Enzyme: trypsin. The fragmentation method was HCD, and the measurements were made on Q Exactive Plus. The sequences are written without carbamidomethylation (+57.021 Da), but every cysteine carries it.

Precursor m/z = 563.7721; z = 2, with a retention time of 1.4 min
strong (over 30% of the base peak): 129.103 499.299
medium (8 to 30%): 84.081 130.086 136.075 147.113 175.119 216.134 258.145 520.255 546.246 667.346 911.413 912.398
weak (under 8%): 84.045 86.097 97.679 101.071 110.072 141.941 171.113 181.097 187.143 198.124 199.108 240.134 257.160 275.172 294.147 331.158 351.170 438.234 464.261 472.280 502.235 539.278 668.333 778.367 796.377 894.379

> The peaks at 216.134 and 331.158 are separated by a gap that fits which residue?
The interval measures 115.024 and matches aspartate (D), residue mass 115.027.

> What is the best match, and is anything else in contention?
SKDQ[+0.9840]GATYQK
Probability: 98%

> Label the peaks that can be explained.
84.045 = imm(Q-NH3) | 84.081 = imm(K-NH3) | 101.071 = imm(Q) | 129.103 = y1-H2O | 130.086 = y1-NH3 | 136.075 = imm(Y) | 147.113 = y1 | 198.124 = b2-H2O | 199.108 = b2-NH3 | 216.134 = b2 | 257.160 = y2-H2O | 258.145 = y2-NH3 | 275.172 = y2 | 331.158 = b3 | 438.234 = y3 | 520.255 = y9^2 | 539.278 = y4 | 667.346 = y6 | 778.367 = y7-H2O | 796.377 = y7 | 894.379 = y8-NH3 | 911.413 = y8